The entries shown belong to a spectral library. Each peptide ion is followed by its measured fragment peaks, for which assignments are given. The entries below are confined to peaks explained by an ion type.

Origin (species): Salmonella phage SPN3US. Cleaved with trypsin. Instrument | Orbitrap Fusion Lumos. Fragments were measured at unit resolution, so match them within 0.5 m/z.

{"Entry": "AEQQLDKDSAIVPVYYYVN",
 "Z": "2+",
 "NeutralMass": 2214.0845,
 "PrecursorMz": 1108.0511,
 "peaks": [[133.17, 361, "y1"], [136.11, 991, "imm(Y)"], [215.20, 259, "y2-NH3"], [232.13, 759, "y2"], [329.18, 455, "b3"], [395.21, 429, "y3"], [457.18, 590, "b4"], [558.33, 334, "y4"], [570.33, 735, "b5"], [685.32, 601, "b6"], [698.51, 603, "b13^2+"], [747.87, 321, "b14^2+"], [785.40, 1000, "a7"], [813.44, 337, "b7"], [917.50, 749, "y7"], [928.44, 462, "b8"], [1086.51, 936, "b10"], [1199.57, 811, "b11"], [1298.70, 974, "b12"]]}
Chance of being right: 0.99